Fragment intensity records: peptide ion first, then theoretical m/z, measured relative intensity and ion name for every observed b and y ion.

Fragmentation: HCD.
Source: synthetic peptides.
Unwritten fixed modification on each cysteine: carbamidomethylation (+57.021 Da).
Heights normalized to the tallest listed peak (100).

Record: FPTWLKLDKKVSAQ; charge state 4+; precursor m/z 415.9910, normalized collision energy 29
147.08 77 y1
218.11 9 y2
245.13 23 b2
305.15 6 y3
330.71 11 y6²⁺
346.18 5 b3
444.76 9 y8²⁺
472.95 7 y12³⁺
505.30 100 y13³⁺
505.63 95 b13³⁺
508.81 11 y9²⁺
532.31 8 y5
565.35 30 y10²⁺
629.37 30 b10²⁺
658.39 53 y11²⁺
660.40 10 y6
708.91 61 y12²⁺
757.44 13 y13²⁺
775.43 11 y7
888.51 11 y8
1016.61 7 y9

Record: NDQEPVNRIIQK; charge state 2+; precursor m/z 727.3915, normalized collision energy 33
147.11 11 y1
230.08 15 b2
275.17 13 y2
358.14 35 b3
388.26 8 y3
477.23 6 b8²⁺
484.31 16 y8²⁺
487.18 19 b4
501.34 2 y4
533.77 3 b9²⁺
548.83 2 y9²⁺
584.23 1 b5
590.31 1 b10²⁺
612.86 12 y10²⁺
654.34 1 b11²⁺
657.44 4 y5
670.37 6 y11²⁺
683.30 1 b6
771.48 8 y6
797.34 1 b7
870.55 3 y7
953.44 6 b8
967.60 100 y8
1066.53 9 b9
1096.65 19 y9
1179.61 18 b10
1224.71 4 y10
1307.67 6 b11

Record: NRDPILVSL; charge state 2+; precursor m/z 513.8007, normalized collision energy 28
132.10 80 y1
219.13 65 y2
298.66 3 b5²⁺
318.20 6 y3
355.20 12 b6²⁺
386.18 4 b3
404.74 10 b7²⁺
448.25 9 b8²⁺
483.23 3 b4
596.32 40 b5
709.40 100 b6
808.47 82 b7